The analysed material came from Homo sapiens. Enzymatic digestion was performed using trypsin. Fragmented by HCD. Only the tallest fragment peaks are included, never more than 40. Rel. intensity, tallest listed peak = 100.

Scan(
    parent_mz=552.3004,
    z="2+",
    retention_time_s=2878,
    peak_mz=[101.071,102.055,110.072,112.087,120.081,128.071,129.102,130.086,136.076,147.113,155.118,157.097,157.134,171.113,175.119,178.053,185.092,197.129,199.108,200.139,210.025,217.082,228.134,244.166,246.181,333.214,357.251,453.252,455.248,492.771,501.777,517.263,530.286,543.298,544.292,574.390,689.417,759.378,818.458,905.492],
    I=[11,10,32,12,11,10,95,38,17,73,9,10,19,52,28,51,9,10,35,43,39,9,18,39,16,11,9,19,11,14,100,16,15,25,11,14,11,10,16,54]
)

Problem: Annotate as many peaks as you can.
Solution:
147.113 → y1 +K
246.181 → y2 +V
333.214 → y3 +S
574.390 → y5 +KL
689.417 → y6 +D
818.458 → y7 +E
905.492 → y8 +S
453.252 → y8++
501.777 → y9++ +P
199.108 → b2 +TP
129.102 → y1-H2O
130.086 → y1-NH3
492.771 → y9-H2O++
171.113 → a2
543.298 → precursor-H2O++
157.097 → PS-CO internal
185.092 → PS internal
217.082 → SE internal
102.055 → imm(E)

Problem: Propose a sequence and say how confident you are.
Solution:
1. TPSEDKLSVK (confident, 99%)

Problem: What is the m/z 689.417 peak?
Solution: That peak, m/z 689.417, is y6: the last 6 residues (DKLSVK), charge 1+.